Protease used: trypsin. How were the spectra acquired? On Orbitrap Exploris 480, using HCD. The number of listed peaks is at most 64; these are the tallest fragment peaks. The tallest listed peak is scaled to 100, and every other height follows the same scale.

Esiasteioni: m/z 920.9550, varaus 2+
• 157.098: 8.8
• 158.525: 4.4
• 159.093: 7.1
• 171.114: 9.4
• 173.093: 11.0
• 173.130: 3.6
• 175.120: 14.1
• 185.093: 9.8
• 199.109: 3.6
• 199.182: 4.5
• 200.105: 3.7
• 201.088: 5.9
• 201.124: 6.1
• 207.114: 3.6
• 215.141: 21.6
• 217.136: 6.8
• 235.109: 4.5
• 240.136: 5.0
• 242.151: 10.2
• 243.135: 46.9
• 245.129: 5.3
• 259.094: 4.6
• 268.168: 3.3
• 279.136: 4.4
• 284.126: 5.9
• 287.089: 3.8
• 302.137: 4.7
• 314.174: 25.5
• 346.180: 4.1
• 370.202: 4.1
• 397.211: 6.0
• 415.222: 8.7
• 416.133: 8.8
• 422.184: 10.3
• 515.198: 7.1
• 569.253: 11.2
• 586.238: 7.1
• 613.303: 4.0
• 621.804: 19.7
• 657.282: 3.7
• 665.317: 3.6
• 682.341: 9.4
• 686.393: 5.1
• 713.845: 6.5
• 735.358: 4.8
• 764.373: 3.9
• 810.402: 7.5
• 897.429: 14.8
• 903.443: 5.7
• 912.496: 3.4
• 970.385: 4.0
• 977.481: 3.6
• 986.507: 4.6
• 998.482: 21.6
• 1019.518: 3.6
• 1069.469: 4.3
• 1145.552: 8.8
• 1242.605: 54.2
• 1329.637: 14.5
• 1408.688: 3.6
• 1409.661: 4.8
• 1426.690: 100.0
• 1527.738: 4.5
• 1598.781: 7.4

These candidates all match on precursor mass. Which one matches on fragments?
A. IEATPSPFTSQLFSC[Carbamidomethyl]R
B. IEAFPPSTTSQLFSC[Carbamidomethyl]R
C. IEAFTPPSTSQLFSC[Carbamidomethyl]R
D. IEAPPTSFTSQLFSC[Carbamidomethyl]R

A

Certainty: 99%
Labelled peaks:
ion	m/z
y1+	175.120
y3+	422.184
y4+	569.253
y5+	682.341
y6+	810.402
y7+	897.429
y8+	998.482
y9+	1145.552
y10+	1242.605
y10++	621.804
y11+	1329.637
y11++	665.317
y12+	1426.690
y12++	713.845
y13+	1527.738
y13++	764.373
y14+	1598.781
b2+	243.135
b3+	314.174
b4+	415.222
y12-H2O+	1408.688
y12-NH3+	1409.661
b4-H2O+	397.211
a2+	215.141
internal PS-CO	157.098
internal TP-CO	171.114
internal AT	173.093
internal PS	185.093
internal TP	199.109
internal EA	201.088
internal FS-CO	207.114
internal PF-CO	217.136
internal FS	235.109
internal QL	242.151
internal PF	245.129
internal EAT-H2O	284.126
internal EAT	302.137
internal PFT	346.180